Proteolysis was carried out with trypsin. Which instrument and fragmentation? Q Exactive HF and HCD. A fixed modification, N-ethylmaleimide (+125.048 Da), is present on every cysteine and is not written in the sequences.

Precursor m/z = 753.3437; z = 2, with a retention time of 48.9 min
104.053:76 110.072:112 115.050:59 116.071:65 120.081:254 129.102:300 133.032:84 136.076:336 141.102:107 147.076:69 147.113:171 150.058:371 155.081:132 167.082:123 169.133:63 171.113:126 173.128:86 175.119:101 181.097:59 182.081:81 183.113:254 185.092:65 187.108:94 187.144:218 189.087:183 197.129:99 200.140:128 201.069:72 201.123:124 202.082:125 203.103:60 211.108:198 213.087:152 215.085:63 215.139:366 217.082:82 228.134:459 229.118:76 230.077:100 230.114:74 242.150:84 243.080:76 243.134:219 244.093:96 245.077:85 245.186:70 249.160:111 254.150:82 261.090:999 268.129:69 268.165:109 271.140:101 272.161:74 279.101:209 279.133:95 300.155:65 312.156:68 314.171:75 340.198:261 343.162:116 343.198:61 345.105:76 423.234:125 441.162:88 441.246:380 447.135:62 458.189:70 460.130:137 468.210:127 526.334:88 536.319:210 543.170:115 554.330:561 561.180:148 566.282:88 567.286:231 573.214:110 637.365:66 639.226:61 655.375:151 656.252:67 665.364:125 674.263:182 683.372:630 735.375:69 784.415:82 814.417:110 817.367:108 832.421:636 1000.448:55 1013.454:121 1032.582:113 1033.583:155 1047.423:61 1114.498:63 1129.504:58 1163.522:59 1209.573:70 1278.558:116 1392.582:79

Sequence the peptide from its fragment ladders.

At charge 2+, a precursor m/z of 753.3437 gives a neutral mass of 1504.673 Da.

y series, reading in from the C-terminus, initial value water plus a proton (19.018):
y1 150.058: +131.040 = M
y2 279.101: +129.043 = E
y(n) 735.375: +456.274 = a gap (residues unknown)
y(n) 832.421: +97.046 = P
y(n) 1163.522: +331.101 = a gap (residues unknown)
y(n) 1278.558: +115.036 = D
y(n) 1392.582: +114.024 = N
Mass difference, last y ion to MH+: 113.10 = L/I

Reading from the N-terminal end, the b series starts at a proton (1.007):
b2 228.134: +227.127 = a gap (could be A + R, or L/I + N, or Q + V, in either order)
b3 343.162: +115.028 = D
b4 458.189: +115.027 = D
b5 573.214: +115.025 = D
b6 674.263: +101.049 = T
b(n) 1013.454: +339.191 = a gap (residues unknown)
b(n) 1114.498: +101.044 = T
The last b ion falls 373.17 short of MH+ minus water, which corresponds to a gap (residues unknown)

Joining the ladders at b 1013.454 and y 735.375: 242.14 = a gap (could be E + L/I, or K + N, in either order)
Joining the ladders at b 1114.498 and y 279.101: 113.09 = L/I

Reading, N- to C-terminus: LNDDDTP{242.14}TLEM (unresolved stretches are given as masses). L = Leu or Ile.

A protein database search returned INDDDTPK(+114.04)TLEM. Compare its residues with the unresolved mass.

Gap 242.14 -> K(+114.04) (242.138)
Its calculated mass is 1504.672 Da, and the precursor gives 1504.673.

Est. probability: 99%
Assignments:
- 104.053: M immonium
- 150.058: y_1
- 200.140: a_2
- 211.108: b_2-NH3
- 228.134: b_2
- 261.090: y_2-H2O
- 279.101: y_2
- 343.162: b_3
- 345.105: NDD internal
- 423.234: TPK(+114.04)-H2O internal
- 441.162: b_4-NH3
- 441.246: TPK(+114.04) internal
- 447.135: DDDT internal
- 458.189: b_4
- 460.130: NDDD internal
- 554.330: PK(+114.04)TL internal
- 573.214: b_5
- 656.252: b_6-H2O
- 674.263: b_6
- 683.372: PK(+114.04)TLE internal
- 735.375: y_5
- 814.417: y_6-H2O
- 832.421: y_6
- 1013.454: b_8
- 1114.498: b_9
- 1163.522: y_9
- 1209.573: b_10-H2O
- 1278.558: y_10
- 1392.582: y_11